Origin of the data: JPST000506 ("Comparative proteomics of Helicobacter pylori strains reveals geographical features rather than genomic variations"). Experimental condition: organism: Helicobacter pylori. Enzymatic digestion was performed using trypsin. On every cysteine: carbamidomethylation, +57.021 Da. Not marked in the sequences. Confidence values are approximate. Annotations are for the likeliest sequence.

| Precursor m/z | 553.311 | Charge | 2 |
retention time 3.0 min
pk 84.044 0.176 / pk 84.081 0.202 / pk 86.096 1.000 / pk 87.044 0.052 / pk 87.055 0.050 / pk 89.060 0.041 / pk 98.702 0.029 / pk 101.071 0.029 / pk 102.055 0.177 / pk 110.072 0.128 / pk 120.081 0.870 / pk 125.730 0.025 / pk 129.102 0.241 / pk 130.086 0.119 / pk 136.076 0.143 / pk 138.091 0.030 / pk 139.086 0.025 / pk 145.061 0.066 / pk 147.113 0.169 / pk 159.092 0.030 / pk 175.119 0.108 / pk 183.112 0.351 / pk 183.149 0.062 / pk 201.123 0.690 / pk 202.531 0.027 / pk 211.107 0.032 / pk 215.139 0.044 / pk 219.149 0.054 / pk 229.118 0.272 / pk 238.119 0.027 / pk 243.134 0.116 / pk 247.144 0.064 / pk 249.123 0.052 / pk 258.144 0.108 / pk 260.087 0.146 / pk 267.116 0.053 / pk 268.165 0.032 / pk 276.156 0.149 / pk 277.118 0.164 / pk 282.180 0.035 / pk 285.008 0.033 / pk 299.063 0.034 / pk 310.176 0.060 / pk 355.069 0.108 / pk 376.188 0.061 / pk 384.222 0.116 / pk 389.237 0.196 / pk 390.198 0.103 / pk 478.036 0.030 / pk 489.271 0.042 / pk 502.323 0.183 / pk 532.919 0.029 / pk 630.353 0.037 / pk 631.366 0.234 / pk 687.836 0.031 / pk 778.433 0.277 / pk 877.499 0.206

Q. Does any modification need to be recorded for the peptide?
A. Nope.

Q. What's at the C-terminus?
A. K, lysine.

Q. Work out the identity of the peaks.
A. y1 = 147.113, y2 = 276.156, y3 = 389.237, y4 = 502.323, y5 = 631.366, y6 = 778.433, y7 = 877.499, b2 = 229.118, y1-H2O = 129.102, y1-NH3 = 130.086, y2-H2O = 258.144, b2-H2O = 211.107, b3-H2O = 310.176, a1 = 102.055, a2 = 201.123, internal EI-CO = 215.139, internal VF-CO = 219.149, internal EI = 243.134, internal VF = 247.144, internal FE-CO = 249.123, internal FE = 277.118, internal VFE = 376.188, internal VFEI = 489.271, immonium E-H2O = 84.044, immonium K-NH3 = 84.081, immonium L/I = 86.096, immonium F = 120.081

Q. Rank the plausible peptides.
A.
1. EVVFEILEK 0.99

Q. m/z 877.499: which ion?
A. Assignment for m/z 877.499: y7, i.e. the last 7 residues (VFEILEK), charge 1+.

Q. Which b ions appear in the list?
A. b2.

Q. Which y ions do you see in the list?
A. y1, y2, y3, y4, y5, y6 and y7.